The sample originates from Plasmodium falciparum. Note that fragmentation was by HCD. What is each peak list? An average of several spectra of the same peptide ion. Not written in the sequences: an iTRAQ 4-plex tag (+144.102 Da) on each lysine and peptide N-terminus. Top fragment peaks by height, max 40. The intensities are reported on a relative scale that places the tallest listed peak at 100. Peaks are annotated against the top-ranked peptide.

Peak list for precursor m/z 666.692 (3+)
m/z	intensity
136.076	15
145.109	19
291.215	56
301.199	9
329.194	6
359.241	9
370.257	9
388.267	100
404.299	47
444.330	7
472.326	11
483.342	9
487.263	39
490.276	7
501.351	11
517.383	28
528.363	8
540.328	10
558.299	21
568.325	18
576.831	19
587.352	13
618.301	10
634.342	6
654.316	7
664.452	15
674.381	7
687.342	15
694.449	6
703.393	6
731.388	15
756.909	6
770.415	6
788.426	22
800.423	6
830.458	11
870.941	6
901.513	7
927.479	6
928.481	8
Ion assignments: intact tag at 145.11 | y1 at 291.22 | b3 at 487.26 | y7 2+ at 576.83 | b4 at 618.30 | y8 2+ at 634.34 | y3 at 694.45 | a5 at 703.39 | b5 at 731.39 | y12 2+ at 870.94
Possible peptides: {"INDMIDSIEEMKK": "99%"}
Elemental formula: C77[13C]9H148N19[15N]3O27S2
Calculated monoisotopic mass: 1997.0539 Da
Matched intensity: 29%